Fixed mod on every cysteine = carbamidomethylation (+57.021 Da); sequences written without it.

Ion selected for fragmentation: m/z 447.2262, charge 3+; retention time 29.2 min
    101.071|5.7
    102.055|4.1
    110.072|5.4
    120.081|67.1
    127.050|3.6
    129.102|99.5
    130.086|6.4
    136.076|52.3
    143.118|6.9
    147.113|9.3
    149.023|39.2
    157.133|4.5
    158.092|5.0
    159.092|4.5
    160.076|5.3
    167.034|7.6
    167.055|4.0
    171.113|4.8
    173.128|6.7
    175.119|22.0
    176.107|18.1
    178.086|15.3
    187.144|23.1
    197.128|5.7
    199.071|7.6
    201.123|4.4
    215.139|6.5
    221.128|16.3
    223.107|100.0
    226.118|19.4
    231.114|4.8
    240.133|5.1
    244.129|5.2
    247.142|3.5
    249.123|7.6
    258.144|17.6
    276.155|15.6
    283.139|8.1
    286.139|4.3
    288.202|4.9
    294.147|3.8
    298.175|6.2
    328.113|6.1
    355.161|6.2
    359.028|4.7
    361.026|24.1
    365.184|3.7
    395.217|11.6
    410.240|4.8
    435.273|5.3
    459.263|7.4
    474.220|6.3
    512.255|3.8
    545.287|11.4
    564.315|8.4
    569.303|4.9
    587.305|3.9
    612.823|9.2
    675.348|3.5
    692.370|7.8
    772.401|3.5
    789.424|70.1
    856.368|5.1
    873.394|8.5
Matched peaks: 175.119 y1 +R | 288.202 y2 +L | 435.273 y3 +F | 564.315 y4 +E | 692.370 y5 +Q | 789.424 y6 +P | 395.217 y6^2+ | 459.263 y7^2+ +K | 545.287 y9^2+ +GD | 158.092 y1-17 | 675.348 y5-17 | 772.401 y6-17 | 223.107 a2 | 226.118 internal PQ | 244.129 internal DK | 355.161 internal PQE | 101.071 imm Q | 102.055 imm E | 120.081 imm F | 136.076 imm Y
Sequence: SYGDKPQEFLR (confidence 99%)
Theoretical neutral mass: 1338.6568 Da
Mass error: -0.0 ppm
Bonds covered: 8 of 10
Organism: Phaeodactylum tricornutum
Order taken from the database: S1-Y2, G3-D4

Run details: Organism of origin: Phaeodactylum tricornutum. Conditions of this sample: material: cells. Digested with trypsin. The experiment used Q Exactive Plus as its mass spectrometer.